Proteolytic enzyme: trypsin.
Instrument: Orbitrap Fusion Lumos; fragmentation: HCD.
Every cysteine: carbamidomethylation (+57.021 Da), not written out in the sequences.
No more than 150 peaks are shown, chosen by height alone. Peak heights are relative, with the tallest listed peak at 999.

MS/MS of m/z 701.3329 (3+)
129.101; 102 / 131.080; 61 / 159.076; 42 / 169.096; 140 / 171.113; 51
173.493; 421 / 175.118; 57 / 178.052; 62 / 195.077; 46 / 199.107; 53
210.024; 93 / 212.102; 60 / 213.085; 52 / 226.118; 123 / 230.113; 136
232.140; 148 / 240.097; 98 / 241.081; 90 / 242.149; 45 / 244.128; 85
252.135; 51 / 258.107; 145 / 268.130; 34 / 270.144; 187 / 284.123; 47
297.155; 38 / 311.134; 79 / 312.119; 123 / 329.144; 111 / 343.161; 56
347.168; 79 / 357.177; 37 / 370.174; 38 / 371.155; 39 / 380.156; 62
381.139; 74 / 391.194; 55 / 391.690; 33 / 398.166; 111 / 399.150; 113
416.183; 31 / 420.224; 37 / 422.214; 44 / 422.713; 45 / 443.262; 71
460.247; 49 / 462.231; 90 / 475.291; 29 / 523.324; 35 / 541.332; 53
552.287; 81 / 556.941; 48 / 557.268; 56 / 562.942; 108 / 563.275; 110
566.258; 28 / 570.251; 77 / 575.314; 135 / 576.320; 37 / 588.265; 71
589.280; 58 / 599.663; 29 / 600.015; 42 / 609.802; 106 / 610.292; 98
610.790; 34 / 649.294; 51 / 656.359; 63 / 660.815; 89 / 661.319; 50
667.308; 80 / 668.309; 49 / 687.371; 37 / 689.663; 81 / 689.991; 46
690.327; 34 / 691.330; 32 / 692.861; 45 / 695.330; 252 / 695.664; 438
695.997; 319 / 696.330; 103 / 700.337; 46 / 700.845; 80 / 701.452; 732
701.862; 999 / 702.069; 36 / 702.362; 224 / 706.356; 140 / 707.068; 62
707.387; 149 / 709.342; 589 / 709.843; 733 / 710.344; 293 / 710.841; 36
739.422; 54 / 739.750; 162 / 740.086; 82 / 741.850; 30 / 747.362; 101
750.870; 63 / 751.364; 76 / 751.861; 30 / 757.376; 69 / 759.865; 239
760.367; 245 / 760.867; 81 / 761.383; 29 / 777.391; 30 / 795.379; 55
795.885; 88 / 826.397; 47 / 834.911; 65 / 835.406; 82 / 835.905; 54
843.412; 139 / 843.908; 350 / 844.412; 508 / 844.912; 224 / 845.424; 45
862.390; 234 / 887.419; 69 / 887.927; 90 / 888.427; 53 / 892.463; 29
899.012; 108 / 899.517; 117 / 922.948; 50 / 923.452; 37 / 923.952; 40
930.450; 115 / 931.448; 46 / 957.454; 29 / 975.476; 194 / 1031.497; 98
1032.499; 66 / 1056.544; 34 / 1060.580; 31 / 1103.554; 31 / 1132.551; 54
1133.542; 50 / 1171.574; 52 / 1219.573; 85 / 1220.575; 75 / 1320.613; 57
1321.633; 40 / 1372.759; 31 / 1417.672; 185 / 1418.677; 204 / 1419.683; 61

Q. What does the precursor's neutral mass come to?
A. That works out to 2100.977 Da: (m/z − 1.00728) × 3.

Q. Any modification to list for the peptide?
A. No, there is none to report.

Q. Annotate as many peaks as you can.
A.
mz,ion
709.843,y13(2+) isotope
709.342,y13(2+)
844.412,y16(2+) isotope
695.664,prec-NH3(3+)
843.908,y16(2+)
695.997,prec-NH3(3+) isotope
710.344,y13(2+) 2nd isotope
695.330,prec-H2O(3+)
760.367,y14(2+) isotope
759.865,y14(2+)
844.912,y16(2+) 2nd isotope
1418.677,y13 isotope
270.144,int(PAT)
1417.672,y13
258.107,b2
706.356,y6
169.096,int(PA)
843.412,y7
230.113,a2
575.314,y5
312.119,b3-NH3
930.450,y8
399.150,b4-NH3
398.166,b4-H2O
329.144,b3
696.330,prec-NH3(3+) 2nd isotope
1031.497,y9
240.097,b2-H2O
610.292,y11(2+)
887.927,y17(2+) isotope
462.231,y4
241.081,b2-NH3
660.815,y12(2+)
795.885,y15(2+) isotope
1219.573,y11
835.406,y16-NH3(2+)
760.867,y14(2+) 2nd isotope
667.308,b7-H2O
311.134,b3-H2O
1220.575,y11 isotope
887.419,y17(2+)
1032.499,y9 isotope
834.911,y16-H2O(2+)
750.870,y14-H2O(2+)
1419.683,y13 2nd isotope
131.080,int(AS-CO)
175.118,y1
1320.613,y12
795.379,y15(2+)
391.194,y3
1132.551,y10
835.905,y16-NH3(2+) isotope
199.107,int(TP)
888.427,y17(2+) 2nd isotope
171.113,int(TP-CO)
252.135,int(PAT-H2O)
661.319,y12(2+) isotope
922.948,y18(2+)
668.309,b7-H2O isotope
826.397,y7-NH3
931.448,y8 isotope
422.713,y7(2+) isotope
422.214,y7(2+)
159.076,int(AS)
923.952,y18(2+) 2nd isotope
576.320,y5 isotope
357.177,int(SPAT)
923.452,y18(2+) isotope
710.841,y13(2+) 3rd isotope
610.790,y11(2+) isotope
416.183,b4
566.258,b6-H2O

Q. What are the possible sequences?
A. {"QEASPATPTSTTSHMLASER": 0.99}

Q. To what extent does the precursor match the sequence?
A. m/z (calc) = 701.3321; error = +1.1 ppm.

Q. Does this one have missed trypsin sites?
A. No site was missed.

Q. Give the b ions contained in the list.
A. b2, b3 and b4.